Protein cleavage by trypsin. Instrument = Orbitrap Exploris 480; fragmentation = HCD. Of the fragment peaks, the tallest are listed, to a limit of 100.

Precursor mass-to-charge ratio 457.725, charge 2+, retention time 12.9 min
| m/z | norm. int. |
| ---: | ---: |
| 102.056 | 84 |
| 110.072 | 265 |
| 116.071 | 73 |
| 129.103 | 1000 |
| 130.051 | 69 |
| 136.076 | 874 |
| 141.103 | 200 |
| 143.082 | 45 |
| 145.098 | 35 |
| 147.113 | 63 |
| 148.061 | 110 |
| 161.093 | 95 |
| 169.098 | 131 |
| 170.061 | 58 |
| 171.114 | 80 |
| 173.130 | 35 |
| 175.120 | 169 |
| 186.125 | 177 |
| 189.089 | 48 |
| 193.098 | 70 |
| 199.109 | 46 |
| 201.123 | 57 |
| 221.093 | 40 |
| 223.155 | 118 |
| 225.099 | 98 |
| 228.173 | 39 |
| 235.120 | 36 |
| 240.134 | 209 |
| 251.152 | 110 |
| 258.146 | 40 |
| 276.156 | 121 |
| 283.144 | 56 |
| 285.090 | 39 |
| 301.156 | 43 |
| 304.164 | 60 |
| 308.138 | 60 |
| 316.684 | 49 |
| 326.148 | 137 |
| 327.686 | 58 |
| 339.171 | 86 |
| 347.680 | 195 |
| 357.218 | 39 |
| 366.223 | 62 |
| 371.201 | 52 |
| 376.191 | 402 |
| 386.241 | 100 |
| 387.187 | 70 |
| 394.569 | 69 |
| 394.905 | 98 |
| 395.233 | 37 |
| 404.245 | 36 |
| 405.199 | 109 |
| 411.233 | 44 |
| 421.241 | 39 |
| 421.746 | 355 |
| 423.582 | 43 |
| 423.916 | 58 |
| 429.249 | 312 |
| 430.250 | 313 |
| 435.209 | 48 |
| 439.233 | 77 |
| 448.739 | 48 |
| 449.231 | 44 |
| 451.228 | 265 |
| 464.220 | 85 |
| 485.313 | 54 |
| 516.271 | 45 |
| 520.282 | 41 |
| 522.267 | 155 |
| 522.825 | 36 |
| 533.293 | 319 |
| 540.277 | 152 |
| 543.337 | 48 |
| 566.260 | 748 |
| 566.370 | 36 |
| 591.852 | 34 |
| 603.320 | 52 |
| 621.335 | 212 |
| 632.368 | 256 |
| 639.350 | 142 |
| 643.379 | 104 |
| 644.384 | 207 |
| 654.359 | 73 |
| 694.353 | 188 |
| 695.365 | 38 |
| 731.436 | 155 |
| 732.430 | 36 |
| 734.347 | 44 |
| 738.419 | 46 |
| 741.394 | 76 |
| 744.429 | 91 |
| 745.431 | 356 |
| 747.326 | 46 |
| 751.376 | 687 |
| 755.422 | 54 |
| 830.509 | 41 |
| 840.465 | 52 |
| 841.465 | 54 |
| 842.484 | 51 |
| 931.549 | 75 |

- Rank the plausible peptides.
  YGKDFER [99%]

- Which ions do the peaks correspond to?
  {"y1": 175.12, "y2": 304.16, "y3": 451.23, "y4": 566.26, "y5": 694.35, "y5²⁺": 347.68, "y6": 751.38, "y6²⁺": 376.19, "b2": 221.09, "b4": 464.22, "y5-NH3²⁺": 339.17, "y6-NH3": 734.35, "a2": 193.10, "immonium E": 102.06, "immonium Y": 136.08}

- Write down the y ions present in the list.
  y1, y2, y3, y4, y5 and y6.

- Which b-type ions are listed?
  b2 and b4.